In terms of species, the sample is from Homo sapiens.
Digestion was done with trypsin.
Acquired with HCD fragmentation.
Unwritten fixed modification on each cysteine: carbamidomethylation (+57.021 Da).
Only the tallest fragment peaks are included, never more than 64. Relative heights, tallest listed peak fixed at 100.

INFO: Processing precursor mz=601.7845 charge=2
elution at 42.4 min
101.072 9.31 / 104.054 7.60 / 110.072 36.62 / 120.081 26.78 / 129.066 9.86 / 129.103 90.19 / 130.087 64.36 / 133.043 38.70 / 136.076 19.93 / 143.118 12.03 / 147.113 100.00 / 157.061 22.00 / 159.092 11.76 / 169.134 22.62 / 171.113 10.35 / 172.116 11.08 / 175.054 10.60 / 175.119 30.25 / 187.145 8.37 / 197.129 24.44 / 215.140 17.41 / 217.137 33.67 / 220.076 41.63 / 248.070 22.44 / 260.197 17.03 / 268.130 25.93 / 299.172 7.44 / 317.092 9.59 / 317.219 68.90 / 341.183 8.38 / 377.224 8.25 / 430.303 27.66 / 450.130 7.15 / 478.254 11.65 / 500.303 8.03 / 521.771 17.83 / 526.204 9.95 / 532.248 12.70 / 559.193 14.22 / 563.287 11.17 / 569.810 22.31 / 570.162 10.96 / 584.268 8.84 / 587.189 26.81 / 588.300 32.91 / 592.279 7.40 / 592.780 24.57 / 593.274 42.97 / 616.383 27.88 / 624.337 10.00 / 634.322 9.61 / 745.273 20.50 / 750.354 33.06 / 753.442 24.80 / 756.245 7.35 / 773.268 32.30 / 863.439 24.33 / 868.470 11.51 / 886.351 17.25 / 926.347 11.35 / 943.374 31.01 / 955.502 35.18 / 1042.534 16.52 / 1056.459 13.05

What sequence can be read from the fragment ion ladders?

The neutral mass is 1201.554 Da for the 2+ precursor at m/z 601.7845.

Beginning at water plus a proton (19.018), read the y ions from the C-terminus:
y1 147.113: +128.095 = K
y2 260.197: +113.084 = L/I
y3 317.219: +57.022 = G
y4 430.303: +113.084 = L/I
y5 616.383: +186.080 = W
y6 753.442: +137.059 = H
y7 868.470: +115.028 = D
y8 955.502: +87.032 = S
y9 1042.534: +87.032 = S
Going from the last y ion to the whole peptide (MH+): 160.03 = C(+57.02)

b ions: N-terminus first, starting mass one proton (1.007):
b2 248.070: +247.063 = a gap, perhaps C(+57.02) + S
b4 450.130: +202.060 = a gap, perhaps A + M, or D + S
b5 587.189: +137.059 = H
b6 773.268: +186.079 = W
b7 886.351: +113.083 = L/I
b8 943.374: +57.023 = G
b9 1056.459: +113.085 = L/I
Going from the last b ion to the whole peptide (MH+ minus water): 128.09 = K

Result: CSSDHWIGLK, 1201.555 Da (calculated). The masses do not tell L from I, so that choice is not read from the ladders.

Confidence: 99%
Assigned peaks: y1 (147.113) | y2 (260.197) | y3 (317.219) | y4 (430.303) | y5 (616.383) | y6 (753.442) | y6²⁺ (377.224) | y7 (868.470) | y8 (955.502) | y8²⁺ (478.254) | y9 (1042.534) | y9²⁺ (521.771) | b2 (248.070) | b4 (450.130) | b5 (587.189) | b6 (773.268) | b7 (886.351) | b8 (943.374) | b9 (1056.459) | y1-H2O (129.103) | y1-NH3 (130.087) | b3-H2O (317.092) | a1 (133.043) | a2 (220.076) | a5 (559.193) | a6 (745.273) | prec-H2O²⁺ (592.780) | prec-NH3²⁺ (593.274) | IG-CO internal (143.118) | IG internal (171.113) | SDHW internal (526.204) | imm(H) (110.072) | imm(W) (159.092)